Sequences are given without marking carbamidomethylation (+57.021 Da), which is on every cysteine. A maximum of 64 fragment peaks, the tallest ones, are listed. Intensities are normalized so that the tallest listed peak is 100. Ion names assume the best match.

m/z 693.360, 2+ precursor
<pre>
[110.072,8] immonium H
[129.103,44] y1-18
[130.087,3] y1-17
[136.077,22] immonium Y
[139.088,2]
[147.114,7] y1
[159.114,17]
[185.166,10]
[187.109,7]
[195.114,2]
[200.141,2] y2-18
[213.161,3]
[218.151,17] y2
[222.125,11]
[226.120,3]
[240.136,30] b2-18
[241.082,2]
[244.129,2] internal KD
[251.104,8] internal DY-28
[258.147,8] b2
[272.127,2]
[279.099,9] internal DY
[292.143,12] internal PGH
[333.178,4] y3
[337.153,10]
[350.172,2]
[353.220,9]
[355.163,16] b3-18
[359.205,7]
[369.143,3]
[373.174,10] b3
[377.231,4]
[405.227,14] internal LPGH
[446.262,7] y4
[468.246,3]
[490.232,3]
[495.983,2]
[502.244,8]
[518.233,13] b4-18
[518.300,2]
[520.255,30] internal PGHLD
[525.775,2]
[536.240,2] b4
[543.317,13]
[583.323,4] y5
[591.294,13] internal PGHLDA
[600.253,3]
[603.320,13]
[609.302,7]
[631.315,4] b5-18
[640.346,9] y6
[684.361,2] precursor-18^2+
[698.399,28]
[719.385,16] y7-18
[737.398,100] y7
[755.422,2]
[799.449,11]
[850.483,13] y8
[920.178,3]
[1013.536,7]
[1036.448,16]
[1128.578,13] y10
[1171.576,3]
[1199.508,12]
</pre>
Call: EKDYLPGHLDAK
Estimated probability: 99%
Elemental formula: C62H96N16O20
Bond coverage: 10 of 11
Protein: Izumo sperm-egg fusion protein 1 (IZUMO1, Q8IYV9)
Position in protein: 37-48
Stretches of unproven order: E1-K2

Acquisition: Material from Homo sapiens was analysed. The data were collected using HCD fragmentation.